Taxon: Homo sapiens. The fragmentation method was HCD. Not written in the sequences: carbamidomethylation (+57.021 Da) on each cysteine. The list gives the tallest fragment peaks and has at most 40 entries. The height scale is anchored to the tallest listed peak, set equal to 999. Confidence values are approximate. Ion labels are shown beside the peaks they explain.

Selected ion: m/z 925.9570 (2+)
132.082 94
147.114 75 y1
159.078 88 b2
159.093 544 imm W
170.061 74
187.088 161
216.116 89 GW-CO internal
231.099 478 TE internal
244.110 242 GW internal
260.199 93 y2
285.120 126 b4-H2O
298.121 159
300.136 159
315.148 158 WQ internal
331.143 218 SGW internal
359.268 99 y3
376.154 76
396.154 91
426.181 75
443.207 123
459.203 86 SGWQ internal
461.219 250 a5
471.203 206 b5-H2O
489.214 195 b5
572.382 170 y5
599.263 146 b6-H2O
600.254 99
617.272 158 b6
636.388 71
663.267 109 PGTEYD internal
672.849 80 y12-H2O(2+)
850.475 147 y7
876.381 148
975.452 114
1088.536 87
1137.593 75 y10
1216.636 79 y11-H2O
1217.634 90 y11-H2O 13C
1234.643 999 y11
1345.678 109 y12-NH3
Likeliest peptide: SASGWQPGTEYDNVVLK (confidence 0.99)
Mods: none | Precursor mass error: +8.0 ppm | Matched intensity: 77% | Backbone bonds with an ion: 9 of 16 | Protein match: Docking protein 2 (DOK2, O60496) | Order not fixed by the main ion series: S1-A2, S3-W5, G8-E10, Y11-D12, N13-V14